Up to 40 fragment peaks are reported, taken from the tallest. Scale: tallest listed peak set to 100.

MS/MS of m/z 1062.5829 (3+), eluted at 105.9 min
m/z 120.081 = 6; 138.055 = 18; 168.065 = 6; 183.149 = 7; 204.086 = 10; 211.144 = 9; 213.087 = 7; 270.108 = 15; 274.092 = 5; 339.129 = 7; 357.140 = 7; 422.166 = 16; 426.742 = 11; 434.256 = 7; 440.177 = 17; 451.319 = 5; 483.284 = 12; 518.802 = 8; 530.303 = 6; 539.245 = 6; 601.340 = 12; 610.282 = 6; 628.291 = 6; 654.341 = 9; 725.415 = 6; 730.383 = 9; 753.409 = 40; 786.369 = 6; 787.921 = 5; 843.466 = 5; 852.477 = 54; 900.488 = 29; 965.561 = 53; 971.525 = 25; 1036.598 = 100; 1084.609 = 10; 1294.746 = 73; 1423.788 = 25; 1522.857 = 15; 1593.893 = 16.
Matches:
1. (+304.21)-EYGVVLAPDGSTVAVEPLLAGLEAGLQGR (confidence 99%)
Molecular formula: C136[13C]7H234N34[15N]2O45 | Monoisotopic mass: 3184.7304 Da | Bond coverage: 17 of 28 | Protein: N-acetylmuramoyl-L-alanine amidase (PGLYRP2, Q96PD5) | Location: 107-135 | Taxon: Homo sapiens
Peak annotations:
530.303 → y5
601.340 → y6
730.383 → y7
843.466 → y8
900.488 → y9
971.525 → y10
1084.609 → y11
1294.746 → y13
1423.788 → y14
1522.857 → y15
1593.893 → y16
434.256 → b1
654.341 → b3
753.409 → b4
852.477 → b5
965.561 → b6
1036.598 → b7
725.415 → a4
183.149 → internal PL-28
211.144 → internal PL
213.087 → internal PD
270.108 → internal PDG
357.140 → internal PDGS

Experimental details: Sample origin: Homo sapiens. Enzyme: trypsin. Acquisition details: instrument Orbitrap Exploris 480, fragmentation HCD.